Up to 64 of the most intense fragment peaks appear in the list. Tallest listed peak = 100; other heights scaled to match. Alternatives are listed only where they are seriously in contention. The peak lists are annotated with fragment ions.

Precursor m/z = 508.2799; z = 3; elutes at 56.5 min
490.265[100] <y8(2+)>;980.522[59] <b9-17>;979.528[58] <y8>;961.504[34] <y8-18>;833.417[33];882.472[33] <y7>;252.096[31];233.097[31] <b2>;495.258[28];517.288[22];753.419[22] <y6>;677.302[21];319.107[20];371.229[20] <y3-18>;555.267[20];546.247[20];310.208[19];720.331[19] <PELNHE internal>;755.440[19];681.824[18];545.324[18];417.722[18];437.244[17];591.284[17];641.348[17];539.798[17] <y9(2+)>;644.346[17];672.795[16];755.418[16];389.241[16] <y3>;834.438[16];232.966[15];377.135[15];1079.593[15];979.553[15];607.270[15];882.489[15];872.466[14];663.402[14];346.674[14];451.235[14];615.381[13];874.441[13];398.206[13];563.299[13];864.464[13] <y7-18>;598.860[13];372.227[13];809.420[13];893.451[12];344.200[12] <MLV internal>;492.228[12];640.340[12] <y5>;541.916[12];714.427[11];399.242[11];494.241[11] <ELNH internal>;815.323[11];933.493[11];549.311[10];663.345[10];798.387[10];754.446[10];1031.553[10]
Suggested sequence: TMLVVPELNHELK
Posterior probability: 99%
PTMs: none; Calculated mass: 1521.8225 Da; Error: -3.0 ppm; Matched intensity: 37%; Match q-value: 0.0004; Observed mass: 1521.818 Da; Residues whose order the peaks leave open: T1-M2, L3-V4, N9-H10, E11-K13

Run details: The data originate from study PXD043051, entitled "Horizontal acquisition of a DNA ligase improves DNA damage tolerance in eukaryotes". organism=Adineta vaga. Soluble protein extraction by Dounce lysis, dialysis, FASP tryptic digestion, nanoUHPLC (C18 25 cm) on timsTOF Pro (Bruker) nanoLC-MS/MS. Experimental condition: material: whole animal soluble protein extract. Digestion: trypsin. Measured on timsTOF Pro.